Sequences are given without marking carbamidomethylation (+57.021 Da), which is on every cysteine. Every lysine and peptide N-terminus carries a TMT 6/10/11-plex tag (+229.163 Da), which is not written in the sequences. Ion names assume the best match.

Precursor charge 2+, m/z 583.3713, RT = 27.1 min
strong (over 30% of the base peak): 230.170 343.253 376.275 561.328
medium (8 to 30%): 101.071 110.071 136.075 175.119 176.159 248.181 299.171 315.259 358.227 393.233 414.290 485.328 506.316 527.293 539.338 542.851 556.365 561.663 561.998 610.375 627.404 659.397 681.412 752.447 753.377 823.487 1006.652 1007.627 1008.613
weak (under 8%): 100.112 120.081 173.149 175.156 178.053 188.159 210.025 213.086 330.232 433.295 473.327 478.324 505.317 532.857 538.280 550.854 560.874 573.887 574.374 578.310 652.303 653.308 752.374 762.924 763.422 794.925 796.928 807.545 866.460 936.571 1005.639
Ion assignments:
376.275 y1
539.338 y2
610.375 y3
681.412 y4
752.447 y5
823.487 y6
343.253 b1
414.290 b2
485.328 b3
556.365 b4
627.404 b5
315.259 a1
136.075 Y immonium
230.170 cleaved tag
Hits: {"IAAAAYK": 0.99}
Elemental formula: C49[13C]8H94N10[15N]2O13
Error: +0.7 ppm
Precursor neutral mass: 1164.728 Da
Cleavage: one end was not made by the enzyme
Order not shown by the fragments: none

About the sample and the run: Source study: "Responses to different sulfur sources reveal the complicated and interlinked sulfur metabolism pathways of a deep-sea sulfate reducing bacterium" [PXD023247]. The biological material was derived from Oceanidesulfovibrio marinus. Sample conditions: run type: fraction series; strain: CS1; material: cells. The protease used was trypsin. Setup: Q Exactive Plus, HCD.